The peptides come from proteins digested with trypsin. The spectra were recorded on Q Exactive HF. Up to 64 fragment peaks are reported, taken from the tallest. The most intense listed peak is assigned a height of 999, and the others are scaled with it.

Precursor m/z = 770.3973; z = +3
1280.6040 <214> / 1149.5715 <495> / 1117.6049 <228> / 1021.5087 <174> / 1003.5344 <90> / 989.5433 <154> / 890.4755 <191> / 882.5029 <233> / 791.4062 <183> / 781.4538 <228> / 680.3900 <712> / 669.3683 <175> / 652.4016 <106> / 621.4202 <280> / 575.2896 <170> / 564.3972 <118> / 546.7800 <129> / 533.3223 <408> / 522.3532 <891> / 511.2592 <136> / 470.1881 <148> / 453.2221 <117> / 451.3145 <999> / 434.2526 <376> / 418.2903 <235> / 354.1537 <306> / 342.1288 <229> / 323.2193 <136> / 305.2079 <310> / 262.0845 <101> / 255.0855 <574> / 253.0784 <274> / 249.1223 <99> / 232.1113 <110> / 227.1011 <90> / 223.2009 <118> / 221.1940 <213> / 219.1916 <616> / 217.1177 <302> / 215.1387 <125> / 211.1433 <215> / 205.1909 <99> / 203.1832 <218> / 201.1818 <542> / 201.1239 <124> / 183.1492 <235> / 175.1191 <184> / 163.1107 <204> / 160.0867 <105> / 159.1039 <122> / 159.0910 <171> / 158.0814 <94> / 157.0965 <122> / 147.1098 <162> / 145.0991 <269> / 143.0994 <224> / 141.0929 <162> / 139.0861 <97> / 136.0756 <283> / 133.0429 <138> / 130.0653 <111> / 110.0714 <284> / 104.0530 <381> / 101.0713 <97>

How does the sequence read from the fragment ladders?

Given a precursor m/z of 770.3973 and a charge of 3+, the neutral mass equals 2308.170 Da.

y-ion ladder, read starting at the C-terminus, from H2O plus a proton (19.018):
y1 451.3145: +432.2967 = K(+304.21)
y2 522.3532: +71.0387 = A
y3 621.4202: +99.0670 = V
y4 781.4538: +160.0336 = C(+57.02)
y5 882.5029: +101.0491 = T
Last y ion to whole peptide (MH+): 1426.67 = a gap, not read here

Reading the b ions from the N-terminus, with a proton (1.007) as the start:
b1 434.2526: +433.2453 = E with the terminal +304.21
b2 533.3223: +99.0697 = V
b3 680.3900: +147.0677 = F
b 1021.5087: +341.1187 = a gap, not read here
b 1149.5715: +128.0628 = possibly Q, or A + G (order not shown)
b 1280.6040: +131.0325 = M

Given the precursor mass, the b ion at 1280.6040 and the y ion at 882.5029 break bonds that are 147.08 apart: F

What the steps support is (itraq8)-EVF<gap 341.1187><gap 128.0628>MFTC(cam)VAK(itraq8); they leave the rest open.

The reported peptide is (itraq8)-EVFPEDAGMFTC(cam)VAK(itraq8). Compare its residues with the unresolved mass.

PED weighs 341.122, for the gap of 341.1187.
AG weighs 128.059, for the gap of 128.0628.
The whole peptide comes to 2308.169 Da, against 2308.170 measured.

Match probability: 99%
Labelled peaks:
* 104.0530 = imm. M
* 133.0429 = imm. C(cam)
* 342.1288 = PED internal
* 434.2526 = b1
* 451.3145 = y1
* 470.1881 = PEDAG internal
* 522.3532 = y2
* 533.3223 = b2
* 621.4202 = y3
* 652.4016 = a3
* 680.3900 = b3
* 781.4538 = y4
* 882.5029 = y5
* 1021.5087 = b6
* 1149.5715 = b8
* 1280.6040 = b9